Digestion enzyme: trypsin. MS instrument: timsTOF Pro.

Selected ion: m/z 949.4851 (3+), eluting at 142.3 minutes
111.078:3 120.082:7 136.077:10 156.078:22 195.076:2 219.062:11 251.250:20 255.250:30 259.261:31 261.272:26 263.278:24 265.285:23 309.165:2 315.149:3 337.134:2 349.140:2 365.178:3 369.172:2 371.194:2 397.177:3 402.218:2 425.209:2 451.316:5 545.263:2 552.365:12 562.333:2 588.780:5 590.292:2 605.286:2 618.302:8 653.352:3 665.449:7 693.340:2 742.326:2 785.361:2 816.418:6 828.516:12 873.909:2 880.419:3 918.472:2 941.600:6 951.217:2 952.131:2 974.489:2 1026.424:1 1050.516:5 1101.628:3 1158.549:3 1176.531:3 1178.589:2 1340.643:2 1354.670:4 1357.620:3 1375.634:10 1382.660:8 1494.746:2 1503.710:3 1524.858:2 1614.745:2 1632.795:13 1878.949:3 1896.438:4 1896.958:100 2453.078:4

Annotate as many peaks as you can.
{"y1": 451.316, "y2": 552.365, "y3": 665.449, "y4": 828.516, "y5": 941.600, "y6": 1101.628, "b3": 653.352, "b4": 816.418, "b6": 974.489, "b8": 1176.531, "b10": 1375.634, "b11": 1503.710, "y10-18": 1524.858, "b8-18": 1158.549, "b10-18": 1357.620, "b12-18": 1614.745, "imm(F)": 120.082, "imm(Y)": 136.077}

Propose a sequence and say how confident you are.
(+304.21)-SFNYTGDSQAQELC(+57.02)LYLTK(+304.21)
Certainty: confident

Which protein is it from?
Gamma-tubulin complex component (Tubgcp2, A0A8C2LCP4), residues 363 to 381.

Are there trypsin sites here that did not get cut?
Missed cleavages: none.

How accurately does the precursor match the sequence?
The computed m/z is 949.4891; the error is therefore -4.2 ppm.